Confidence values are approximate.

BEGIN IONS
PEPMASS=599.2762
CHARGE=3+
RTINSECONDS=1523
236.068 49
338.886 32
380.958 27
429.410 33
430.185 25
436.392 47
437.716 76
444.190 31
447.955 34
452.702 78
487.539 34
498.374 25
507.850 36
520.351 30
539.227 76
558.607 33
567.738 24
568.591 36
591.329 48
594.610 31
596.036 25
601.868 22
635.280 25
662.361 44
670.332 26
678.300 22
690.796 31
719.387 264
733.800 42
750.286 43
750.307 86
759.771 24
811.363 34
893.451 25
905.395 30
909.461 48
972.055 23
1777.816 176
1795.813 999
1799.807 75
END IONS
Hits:
* RYADEDHW[+3.9949]GAMTALR: 90%
Modifications: oxidation to kynurenine on W8 | Monoisotopic mass: 1794.8108 Da | Mass error: -2.2 ppm | Matched intensity: 59% | Backbone bonds with an ion: 7 of 14 | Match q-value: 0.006 | Organism: Caulobacter vibrioides
Labelled peaks:
  444.190 b7++
  539.227 b8++
  567.738 b9++
  591.329 y5+
  635.280 b5+
  662.361 y6+
  719.387 y7+
  750.307 b6+
  811.363 b14++
  909.461 y8+
  1795.813 prec+

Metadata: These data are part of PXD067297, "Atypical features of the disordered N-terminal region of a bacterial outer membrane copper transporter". This one is from Caulobacter vibrioides NA1000. Sample conditions: strain: NA1000; medium: PYE. The proteins underwent trypsin digestion. Instrument: timsTOF Pro.